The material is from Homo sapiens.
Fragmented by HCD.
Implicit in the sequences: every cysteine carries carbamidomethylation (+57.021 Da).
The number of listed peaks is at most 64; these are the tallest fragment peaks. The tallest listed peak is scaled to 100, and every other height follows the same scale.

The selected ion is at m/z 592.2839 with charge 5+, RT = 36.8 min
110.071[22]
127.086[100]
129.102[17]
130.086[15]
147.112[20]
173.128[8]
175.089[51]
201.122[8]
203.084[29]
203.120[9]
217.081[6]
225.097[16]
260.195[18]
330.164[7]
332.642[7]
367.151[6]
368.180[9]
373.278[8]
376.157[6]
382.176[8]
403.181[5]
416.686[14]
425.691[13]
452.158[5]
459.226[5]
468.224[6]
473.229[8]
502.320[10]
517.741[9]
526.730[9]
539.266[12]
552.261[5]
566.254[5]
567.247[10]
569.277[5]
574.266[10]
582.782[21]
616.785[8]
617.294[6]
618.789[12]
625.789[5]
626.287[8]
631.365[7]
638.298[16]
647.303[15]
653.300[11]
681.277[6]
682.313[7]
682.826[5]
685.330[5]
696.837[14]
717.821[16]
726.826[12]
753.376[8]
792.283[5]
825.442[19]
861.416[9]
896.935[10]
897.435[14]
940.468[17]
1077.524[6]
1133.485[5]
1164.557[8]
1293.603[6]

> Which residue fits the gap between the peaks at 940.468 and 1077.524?
Observed difference: 137.056. Matching residue: histidine (H). Residue mass: 137.059.

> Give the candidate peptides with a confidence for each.
AMVSSHSAGHSLASELVESHDGHEEIIK, probability 99%

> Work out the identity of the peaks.
110.071 [immonium H], 129.102 [y1-H2O], 130.086 [y1-NH3], 147.112 [y1], 173.128 [int SL-CO], 175.089 [a2], 201.122 [int SL], 203.084 [b2], 217.081 [int SE], 225.097 [int SH], 260.195 [y2], 330.164 [int SEL], 373.278 [y3], 502.320 [y4], 526.730 [b11^2], 539.266 [y9^2], 574.266 [b12-H2O^2], 582.782 [y10^2], 618.789 [b13^2], 631.365 [y5], 638.298 [y11-H2O^2], 647.303 [y11^2], 653.300 [b14-H2O^2], 696.837 [y12^2], 717.821 [b15-H2O^2], 726.826 [b15^2], 753.376 [y13^2], 825.442 [y7], 861.416 [y15^2], 896.935 [y16^2], 897.435 [y16^2 M+1], 940.468 [y8], 1077.524 [y9], 1164.557 [y10], 1293.603 [y11]

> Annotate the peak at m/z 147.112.
m/z 147.112 is assigned as y1, that is, the last residue (K), charge 1+.